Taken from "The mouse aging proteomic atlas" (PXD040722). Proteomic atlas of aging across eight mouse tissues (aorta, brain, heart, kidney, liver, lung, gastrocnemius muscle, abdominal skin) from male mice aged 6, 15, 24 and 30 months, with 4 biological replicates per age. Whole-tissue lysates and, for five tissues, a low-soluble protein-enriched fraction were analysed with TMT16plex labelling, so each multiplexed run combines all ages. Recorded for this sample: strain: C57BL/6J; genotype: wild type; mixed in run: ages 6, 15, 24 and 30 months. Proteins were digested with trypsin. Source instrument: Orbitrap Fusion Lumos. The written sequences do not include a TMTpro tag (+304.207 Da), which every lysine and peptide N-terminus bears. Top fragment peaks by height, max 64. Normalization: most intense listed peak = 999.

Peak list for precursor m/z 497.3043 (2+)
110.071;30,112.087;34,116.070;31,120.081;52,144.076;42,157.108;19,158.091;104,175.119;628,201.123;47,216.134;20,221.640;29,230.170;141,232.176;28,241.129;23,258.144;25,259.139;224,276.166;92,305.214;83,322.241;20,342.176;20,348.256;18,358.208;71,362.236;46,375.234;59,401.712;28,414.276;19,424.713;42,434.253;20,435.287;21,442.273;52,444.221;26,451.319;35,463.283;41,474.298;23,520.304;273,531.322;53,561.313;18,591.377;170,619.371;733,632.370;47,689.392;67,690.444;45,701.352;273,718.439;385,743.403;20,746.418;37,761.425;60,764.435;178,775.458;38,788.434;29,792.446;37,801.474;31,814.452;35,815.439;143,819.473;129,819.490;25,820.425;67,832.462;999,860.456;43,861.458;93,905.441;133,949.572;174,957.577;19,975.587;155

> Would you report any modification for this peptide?
The answer is no.

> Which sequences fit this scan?
GTGVVTR
Confidence: 0.99

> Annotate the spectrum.
112.09 imm R-NH3 | 157.11 y1-H2O | 158.09 y1-NH3 | 175.12 y1 | 201.12 int VT | 258.14 int TGV | 259.14 y2-NH3 | 276.17 y2 | 305.21 cleaved tag | 358.21 y3-NH3 | 362.24 b1 | 375.23 y3 | 435.29 a2 | 463.28 b2 | 474.30 y4 | 520.30 b3 | 531.32 y5 | 591.38 a4 | 619.37 b4 | 632.37 y6 | 690.44 a5 | 718.44 b5 | 801.47 b6-H2O | 819.49 b6

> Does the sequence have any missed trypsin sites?
No site was missed.

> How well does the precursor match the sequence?
The calculated m/z is 497.3042, so the error is +0.1 ppm.

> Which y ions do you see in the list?
y1, y2, y3, y4, y5 and y6.